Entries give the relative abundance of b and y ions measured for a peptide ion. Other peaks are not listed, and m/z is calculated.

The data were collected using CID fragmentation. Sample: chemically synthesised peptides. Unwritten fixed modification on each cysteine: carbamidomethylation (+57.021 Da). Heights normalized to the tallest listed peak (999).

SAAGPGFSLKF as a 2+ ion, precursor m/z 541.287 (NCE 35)
```
159.076 | 60 "b2"
166.086 | 140 "y1"
230.114 | 140 "b3"
287.135 | 130 "b4"
294.181 | 300 "y2"
384.188 | 10 "b5"
398.224 | 180 "y7++"
407.265 | 60 "y3"
426.734 | 80 "y8++"
441.209 | 40 "b6"
458.748 | 290 "b10++"
462.253 | 999 "y9++"
494.297 | 320 "y4"
497.771 | 60 "y10++"
588.278 | 370 "b7"
641.366 | 60 "y5"
675.310 | 60 "b8"
698.387 | 30 "y6"
788.394 | 430 "b9"
795.440 | 440 "y7"
852.461 | 490 "y8"
916.489 | 390 "b10"
923.499 | 460 "y9"
```

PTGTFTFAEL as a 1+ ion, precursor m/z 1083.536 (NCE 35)
```
357.177 | 33 "b4"
479.250 | 33 "y4"
504.245 | 110 "b5"
580.298 | 44 "y5"
605.293 | 121 "b6"
727.366 | 44 "y6"
752.361 | 230 "b7"
823.398 | 329 "b8"
828.414 | 22 "y7"
885.435 | 55 "y8"
952.441 | 999 "b9"
986.483 | 44 "y9"
```

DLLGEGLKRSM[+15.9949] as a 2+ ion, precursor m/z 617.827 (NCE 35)
```
229.118 | 200 "b2"
253.085 | 29 "y2"
342.202 | 86 "b3"
354.197 | 57 "y6++"
399.224 | 57 "b4"
409.186 | 257 "y3"
418.718 | 29 "y7++"
447.229 | 457 "y8++"
491.788 | 86 "b9++"
503.771 | 657 "y9++"
528.266 | 228 "b5"
535.304 | 57 "b10++"
537.281 | 314 "y4"
560.313 | 999 "y10++"
585.288 | 57 "b6"
650.365 | 114 "y5"
698.372 | 86 "b7"
707.387 | 657 "y6"
836.429 | 143 "y7"
893.451 | 628 "y8"
982.568 | 86 "b9"
1006.535 | 86 "y9"
```

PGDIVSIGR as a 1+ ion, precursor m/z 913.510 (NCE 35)
```
270.108 | 60 "b3"
383.193 | 50 "b4"
432.257 | 20 "y4"
482.261 | 60 "b5"
531.325 | 30 "y5"
569.293 | 20 "b6"
644.409 | 999 "y6"
682.377 | 10 "b7"
759.436 | 90 "y7"
```

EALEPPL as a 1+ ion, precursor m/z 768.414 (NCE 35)
```
229.155 | 90 "y2"
326.207 | 999 "y3"
455.250 | 50 "y4"
540.266 | 40 "b5"
568.334 | 20 "y5"
637.319 | 40 "b6"
```